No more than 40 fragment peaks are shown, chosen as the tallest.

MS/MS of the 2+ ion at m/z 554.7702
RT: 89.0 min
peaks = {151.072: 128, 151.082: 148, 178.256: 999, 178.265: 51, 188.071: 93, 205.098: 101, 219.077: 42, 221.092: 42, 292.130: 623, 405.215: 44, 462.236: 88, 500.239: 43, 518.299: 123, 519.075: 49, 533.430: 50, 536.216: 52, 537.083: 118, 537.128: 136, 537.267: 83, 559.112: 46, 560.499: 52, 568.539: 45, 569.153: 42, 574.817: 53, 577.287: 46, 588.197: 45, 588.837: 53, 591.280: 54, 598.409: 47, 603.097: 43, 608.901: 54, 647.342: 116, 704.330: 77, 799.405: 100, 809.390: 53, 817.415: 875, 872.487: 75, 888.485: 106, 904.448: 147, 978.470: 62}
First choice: DALGSM(ox)LISW
P(correct): 0.99
Formula: C49H77N11O16S | Monoisotopic mass: 1107.5270 Da | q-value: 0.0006 | Protein match: Survival motor neuron protein (SMN1, Q16637) | Species: Homo sapiens | Neutral mass: 1107.526 Da | Order not shown by the fragments: D1-L3, G4-M6
Fragment matches: 205.098 is y1, 292.130 is y2, 405.215 is y3, 518.299 is y4, 809.390 is y7, 704.330 is b7, 817.415 is b8, 904.448 is b9, 799.405 is b8-H2O

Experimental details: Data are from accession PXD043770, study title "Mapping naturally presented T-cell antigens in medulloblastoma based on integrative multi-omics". Material from Homo sapiens was analysed. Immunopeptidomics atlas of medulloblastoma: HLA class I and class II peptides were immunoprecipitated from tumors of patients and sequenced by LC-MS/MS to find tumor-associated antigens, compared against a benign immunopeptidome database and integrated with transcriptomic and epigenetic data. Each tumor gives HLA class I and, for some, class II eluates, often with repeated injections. Conditions of this sample: material: brain tumor tissue; clinical group: medulloblastoma; extract: HLA class I immunoprecipitation (W6/32). Keep in mind that nobody digested this sample with a protease before measuring it. These are CID spectra acquired on Orbitrap Fusion Lumos.